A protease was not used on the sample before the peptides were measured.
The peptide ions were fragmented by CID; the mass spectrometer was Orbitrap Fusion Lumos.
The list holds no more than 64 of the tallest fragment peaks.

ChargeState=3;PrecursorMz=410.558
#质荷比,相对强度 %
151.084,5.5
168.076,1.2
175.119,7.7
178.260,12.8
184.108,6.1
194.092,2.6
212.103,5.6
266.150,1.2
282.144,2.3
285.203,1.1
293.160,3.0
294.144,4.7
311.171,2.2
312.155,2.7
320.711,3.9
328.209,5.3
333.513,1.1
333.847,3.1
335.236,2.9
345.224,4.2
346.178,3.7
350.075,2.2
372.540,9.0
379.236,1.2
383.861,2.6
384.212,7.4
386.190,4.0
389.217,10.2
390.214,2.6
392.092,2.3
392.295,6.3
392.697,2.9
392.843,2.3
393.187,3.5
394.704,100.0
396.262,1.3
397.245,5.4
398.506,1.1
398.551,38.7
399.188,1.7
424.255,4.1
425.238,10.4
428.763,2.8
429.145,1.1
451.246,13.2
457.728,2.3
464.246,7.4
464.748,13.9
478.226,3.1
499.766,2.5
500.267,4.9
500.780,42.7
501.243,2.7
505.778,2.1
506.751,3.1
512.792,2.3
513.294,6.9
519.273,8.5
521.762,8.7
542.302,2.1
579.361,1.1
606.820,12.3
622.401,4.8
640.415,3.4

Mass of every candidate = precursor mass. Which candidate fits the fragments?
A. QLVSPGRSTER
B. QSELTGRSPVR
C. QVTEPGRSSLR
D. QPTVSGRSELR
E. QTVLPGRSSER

E, namely QTVLPGRSSER. Counting the matched b and y ions gives 1 for A, 1 for B, 2 for C, 1 for D and 6 for E.

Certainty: 99%
Labelled peaks:
175.119 → y1+
478.226 → y4+
346.178 → y6++
394.704 → y7++
451.246 → y8++
500.780 → y9++
386.190 → y7-NH3++
542.302 → y10-H2O++
212.103 → b2-H2O+
311.171 → b3-H2O+
312.155 → b3-NH3+
424.255 → b4-H2O+
425.238 → b4-NH3+
519.273 → b10-H2O++